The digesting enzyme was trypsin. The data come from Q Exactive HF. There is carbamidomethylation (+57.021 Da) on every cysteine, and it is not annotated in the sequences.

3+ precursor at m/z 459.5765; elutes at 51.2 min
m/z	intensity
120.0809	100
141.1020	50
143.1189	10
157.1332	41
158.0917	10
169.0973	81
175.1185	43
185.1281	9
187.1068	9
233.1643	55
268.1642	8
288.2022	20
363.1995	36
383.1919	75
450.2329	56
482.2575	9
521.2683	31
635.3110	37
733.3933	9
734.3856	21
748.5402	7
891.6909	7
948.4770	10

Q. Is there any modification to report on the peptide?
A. None.

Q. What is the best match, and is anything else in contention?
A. IFPAVDVNASSTR (near certain)

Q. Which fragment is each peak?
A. 175.1185 y1; 363.1995 y3; 450.2329 y4; 521.2683 y5; 635.3110 y6; 734.3856 y7; 948.4770 y9; 158.0917 y1-NH3; 233.1643 a2; 141.1020 internal PA-CO; 169.0973 internal PA; 268.1642 internal PAV; 383.1919 internal PAVD; 120.0809 immonium F

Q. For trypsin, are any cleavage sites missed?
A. Missed sites: 0.

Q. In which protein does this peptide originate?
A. Transcription termination factor Rho (rho, A0A2T7W412, Microbacterium testaceum), residues 675 to 687; it is shared, with other genes numbering 1.

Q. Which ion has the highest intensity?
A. m/z 120.0809: immonium F, the immonium ion of phenylalanine.